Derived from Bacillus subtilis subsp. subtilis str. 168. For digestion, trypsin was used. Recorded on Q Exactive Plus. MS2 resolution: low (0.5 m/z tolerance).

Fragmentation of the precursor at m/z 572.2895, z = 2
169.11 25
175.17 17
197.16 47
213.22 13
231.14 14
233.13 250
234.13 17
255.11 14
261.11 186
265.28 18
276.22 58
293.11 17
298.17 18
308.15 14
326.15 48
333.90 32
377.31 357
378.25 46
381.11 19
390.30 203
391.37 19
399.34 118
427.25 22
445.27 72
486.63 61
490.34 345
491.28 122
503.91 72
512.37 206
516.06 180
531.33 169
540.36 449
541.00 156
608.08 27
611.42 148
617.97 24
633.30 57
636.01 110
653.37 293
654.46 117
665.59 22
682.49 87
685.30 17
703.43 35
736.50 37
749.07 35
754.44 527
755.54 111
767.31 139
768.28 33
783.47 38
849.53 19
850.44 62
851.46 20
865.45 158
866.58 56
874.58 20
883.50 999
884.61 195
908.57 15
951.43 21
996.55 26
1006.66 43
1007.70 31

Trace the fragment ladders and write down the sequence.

At charge 2+, a precursor m/z of 572.2895 gives a neutral mass of 1142.564 Da.

y-ion ladder, read starting at the C-terminus, from H2O plus a proton (19.018):
y1 175.17: +156.15 = R
y2 276.22: +101.05 = T
y3 377.31: +101.09 = T
y4 490.34: +113.03 = L/I
y5 653.37: +163.03 = Y
y6 754.44: +101.07 = T
y7 883.50: +129.06 = E
y8 996.55: +113.05 = L/I
MH+ exceeds the last y ion by 147.02, corresponding to possibly F, or M(+15.99)

b ladder (N-terminus first), start = proton (1.007):
b2 261.11: +260.10 = a mass that would fit E + M, or F + L/I, or L/I + M(+15.99), or P + Y
b3 390.30: +129.19 = E
b4 491.28: +100.98 = T
b6 767.31: +276.03 = a mass that would fit E + F, or E + M(+15.99), or L/I + Y
From the last b ion to the whole peptide (MH+ - H2O): 358.25 = a stretch of undetermined residues

So far the sequence reads {147.02}LETYLTTR, with masses in place of the unread parts. I and L are not distinguished.

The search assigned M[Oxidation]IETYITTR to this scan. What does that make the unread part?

M[Oxidation] weighs 147.035, for the gap of 147.02.
Whole peptide: calculated 1142.564 Da, measured 1142.564.

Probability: 0.99
Fragment ions: 883.50 y7+, 754.44 y6+, 377.31 y3+, 490.34 y4+, 653.37 y5+, 233.13 a2+, 390.30 b3+, 884.61 y7+ isotope, 261.11 b2+, 865.45 y7-H2O+, 767.31 b6+, 491.28 b4+, 654.46 y5+ isotope, 755.54 y6+ isotope, 850.44 b7-H2O+, 276.22 y2+, 866.58 y7-H2O+ isotope, 378.25 y3+ isotope, 736.50 y6-H2O+, 768.28 b6+ isotope, 996.55 y8+, 951.43 b8-H2O+, 851.46 b7-H2O+ isotope, 391.37 b3+ isotope, 175.17 y1+